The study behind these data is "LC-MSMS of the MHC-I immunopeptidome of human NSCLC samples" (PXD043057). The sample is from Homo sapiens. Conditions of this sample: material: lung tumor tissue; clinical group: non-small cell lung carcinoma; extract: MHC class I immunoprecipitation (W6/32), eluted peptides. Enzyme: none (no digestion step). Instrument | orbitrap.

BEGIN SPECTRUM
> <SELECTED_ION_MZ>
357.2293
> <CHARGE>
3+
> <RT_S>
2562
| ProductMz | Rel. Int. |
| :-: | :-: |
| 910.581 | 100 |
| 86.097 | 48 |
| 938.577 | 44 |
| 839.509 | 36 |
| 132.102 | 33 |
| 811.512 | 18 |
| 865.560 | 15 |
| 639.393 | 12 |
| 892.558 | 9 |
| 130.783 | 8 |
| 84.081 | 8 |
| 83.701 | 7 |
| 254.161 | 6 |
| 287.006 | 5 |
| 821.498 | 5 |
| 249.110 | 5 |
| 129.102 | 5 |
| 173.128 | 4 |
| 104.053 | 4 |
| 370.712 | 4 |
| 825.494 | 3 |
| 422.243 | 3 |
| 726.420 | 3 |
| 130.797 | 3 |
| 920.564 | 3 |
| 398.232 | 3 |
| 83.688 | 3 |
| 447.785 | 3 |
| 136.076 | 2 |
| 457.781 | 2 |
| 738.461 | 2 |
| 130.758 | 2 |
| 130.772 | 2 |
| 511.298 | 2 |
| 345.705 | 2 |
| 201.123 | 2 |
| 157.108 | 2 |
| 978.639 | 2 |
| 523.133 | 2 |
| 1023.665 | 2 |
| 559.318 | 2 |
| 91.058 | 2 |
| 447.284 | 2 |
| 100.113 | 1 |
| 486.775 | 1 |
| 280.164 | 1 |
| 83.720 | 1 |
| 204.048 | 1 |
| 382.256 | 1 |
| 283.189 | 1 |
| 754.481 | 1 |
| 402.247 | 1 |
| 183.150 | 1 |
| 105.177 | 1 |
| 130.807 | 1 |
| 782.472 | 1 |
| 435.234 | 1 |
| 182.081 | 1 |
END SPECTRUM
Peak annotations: 910.58 a8, 86.10 imm(L/I), 938.58 b8, 839.51 b7, 132.10 y1, 811.51 a7, 639.39 b5, 84.08 imm(K-NH3), 254.16 b2, 821.50 b7-H2O, 173.13 int. SL-CO, 726.42 b6, 920.56 b8-H2O, 511.30 b4, 201.12 int. SL, 382.26 b3
Sequence: RPKEKSLVL [secure, 99%]
Formula: C48H88N14O13
Calculated monoisotopic mass: 1068.6655 Da
Precursor mass error: +0.5 ppm
Bond coverage: 7 of 8
From protein: Interferon regulatory factor 7 (IRF7, Q92985)
Protein positions: 442-450
Protein's organism: Homo sapiens
Order not shown by the fragments: R1-P2